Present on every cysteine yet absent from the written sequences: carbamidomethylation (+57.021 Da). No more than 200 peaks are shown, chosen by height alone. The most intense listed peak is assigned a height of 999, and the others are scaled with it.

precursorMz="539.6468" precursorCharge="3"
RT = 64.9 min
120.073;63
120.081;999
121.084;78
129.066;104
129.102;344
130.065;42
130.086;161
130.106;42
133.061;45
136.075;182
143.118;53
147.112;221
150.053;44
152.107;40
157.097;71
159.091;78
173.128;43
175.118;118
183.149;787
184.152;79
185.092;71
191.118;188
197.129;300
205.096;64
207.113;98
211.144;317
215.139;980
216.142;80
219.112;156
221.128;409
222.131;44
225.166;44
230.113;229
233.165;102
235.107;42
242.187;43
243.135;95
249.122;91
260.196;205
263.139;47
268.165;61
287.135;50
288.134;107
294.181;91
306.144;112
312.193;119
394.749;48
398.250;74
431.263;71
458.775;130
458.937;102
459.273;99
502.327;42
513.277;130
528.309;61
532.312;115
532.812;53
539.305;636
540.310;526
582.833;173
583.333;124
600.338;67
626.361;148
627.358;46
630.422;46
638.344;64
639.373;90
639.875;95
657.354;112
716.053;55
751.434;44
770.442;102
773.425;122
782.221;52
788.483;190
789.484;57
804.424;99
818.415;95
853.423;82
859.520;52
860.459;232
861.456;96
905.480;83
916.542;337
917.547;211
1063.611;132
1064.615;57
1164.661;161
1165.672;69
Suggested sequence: ELPLTFGAGTKLELK
P(correct): 0.99
Molecular formula: C75H125N17O22; Monoisotopic mass: 1615.9185 Da; Error: +0.0 ppm; Bond coverage: 11 of 14; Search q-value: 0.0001; Observed mass: 1615.919 Da; Order taken from the database: E1-L2, G9-T10, L12-E13
What each peak is:
120.081  immonium F
121.084  immonium F iso1
129.102  y1-H2O
130.086  y1-NH3
130.106  y1-H2O iso1
147.112  y1
215.139  a2
216.142  a2 iso1
230.113  int AGT
242.187  y2-H2O
243.135  b2
260.196  y2
287.135  int GAGT
288.134  int TFG-H2O
306.144  int TFG
312.193  a3
394.749  y7++
458.775  y9++
458.937  y13+++
459.273  y13+++ iso1
502.327  y4
532.312  y10++
532.812  y10++ iso1
582.833  y11++
583.333  y11++ iso1
630.422  y5
639.373  y12++
639.875  y12++ iso1
788.483  y7
789.484  y7 iso1
859.520  y8
916.542  y9
917.547  y9 iso1
1063.611  y10
1064.615  y10 iso1
1164.661  y11
1165.672  y11 iso1

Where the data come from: Proteolysis was carried out with trypsin. Spectra were recorded on Q Exactive using HCD fragmentation.